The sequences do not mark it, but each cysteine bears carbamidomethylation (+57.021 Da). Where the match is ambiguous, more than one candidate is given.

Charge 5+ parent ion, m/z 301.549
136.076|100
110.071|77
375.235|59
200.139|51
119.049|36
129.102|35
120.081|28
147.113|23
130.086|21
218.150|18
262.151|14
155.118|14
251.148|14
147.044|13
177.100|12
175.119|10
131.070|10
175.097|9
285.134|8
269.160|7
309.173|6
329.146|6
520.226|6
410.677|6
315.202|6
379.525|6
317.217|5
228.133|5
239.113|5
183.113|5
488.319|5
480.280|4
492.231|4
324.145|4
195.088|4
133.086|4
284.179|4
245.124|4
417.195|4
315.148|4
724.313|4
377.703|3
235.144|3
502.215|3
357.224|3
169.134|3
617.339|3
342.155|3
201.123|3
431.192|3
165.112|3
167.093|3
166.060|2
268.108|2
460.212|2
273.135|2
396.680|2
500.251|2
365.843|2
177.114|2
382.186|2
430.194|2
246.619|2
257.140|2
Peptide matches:
1. YGFHGTSHHYVAK (confidence 99%)
PTMs: none; From protein: Acetate kinase (ackA, Q9ZKU5); Position in protein: 178-190; Protein's organism: Helicobacter pylori
Peak assignments:
mz,ion
147.11,y1
218.15,y2
317.22,y3
480.28,y4
617.34,y5
309.17,y5²⁺
377.70,y6²⁺
500.25,y9²⁺
379.53,y10³⁺
342.16,b9³⁺
129.10,y1-H2O
130.09,y1-NH3
200.14,y2-H2O
201.12,y2-NH3
167.09,internal-HG-CO
195.09,internal-HG
257.14,internal-FH-CO
285.13,internal-FH
110.07,imm(H)
120.08,imm(F)
136.08,imm(Y)

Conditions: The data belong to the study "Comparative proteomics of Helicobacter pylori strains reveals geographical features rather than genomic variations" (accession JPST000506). Sample details: organism: Helicobacter pylori. Peptides were produced with trypsin as the protease.